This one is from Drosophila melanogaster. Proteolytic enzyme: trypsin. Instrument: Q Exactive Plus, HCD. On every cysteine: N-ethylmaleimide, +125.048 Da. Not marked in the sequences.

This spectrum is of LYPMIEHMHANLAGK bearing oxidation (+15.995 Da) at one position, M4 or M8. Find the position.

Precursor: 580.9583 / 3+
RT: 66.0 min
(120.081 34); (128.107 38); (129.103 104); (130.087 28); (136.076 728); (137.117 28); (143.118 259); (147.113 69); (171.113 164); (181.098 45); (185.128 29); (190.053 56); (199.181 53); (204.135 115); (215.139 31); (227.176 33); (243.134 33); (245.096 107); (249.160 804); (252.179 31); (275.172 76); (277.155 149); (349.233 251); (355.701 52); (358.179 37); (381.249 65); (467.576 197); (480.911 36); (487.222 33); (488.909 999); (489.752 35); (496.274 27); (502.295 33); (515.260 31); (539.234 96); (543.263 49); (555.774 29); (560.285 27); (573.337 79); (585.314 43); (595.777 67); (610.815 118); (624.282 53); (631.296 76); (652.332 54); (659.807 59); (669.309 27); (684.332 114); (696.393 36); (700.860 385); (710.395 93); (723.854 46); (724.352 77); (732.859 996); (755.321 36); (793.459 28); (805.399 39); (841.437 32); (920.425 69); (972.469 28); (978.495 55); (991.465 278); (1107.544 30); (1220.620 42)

Result: site M4, LYPM[+15.9949]IEHMHANLAGK. Checked against y11++ at 610.815, y9 at 978.495 and y11 at 1220.620: M4 fits, no fit for M8.

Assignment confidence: 0.99
Fragment assignments: 129.103 -> y1-H2O | 130.087 -> y1-NH3 | 136.076 -> immonium Y | 147.113 -> y1 | 185.128 -> internal LA | 204.135 -> y2 | 215.139 -> internal IE-CO | 243.134 -> internal IE | 245.096 -> internal PM[+15.9949] | 249.160 -> a2 | 275.172 -> y3 | 277.155 -> b2 | 355.701 -> y7++ | 358.179 -> internal PM[+15.9949]I | 487.222 -> internal PM[+15.9949]IE | 488.909 -> y13+++ | 489.752 -> y9++ | 502.295 -> y5 | 543.263 -> y14+++ | 573.337 -> y6 | 610.815 -> y11++ | 624.282 -> internal PM[+15.9949]IEH | 652.332 -> y12-CH4SO++ | 684.332 -> y12++ | 700.860 -> y13-CH4SO++ | 710.395 -> y7 | 723.854 -> y13-H2O++ | 724.352 -> y13-NH3++ | 732.859 -> y13++ | 755.321 -> internal PM[+15.9949]IEHM | 841.437 -> y8 | 978.495 -> y9 | 1107.544 -> y10 | 1220.620 -> y11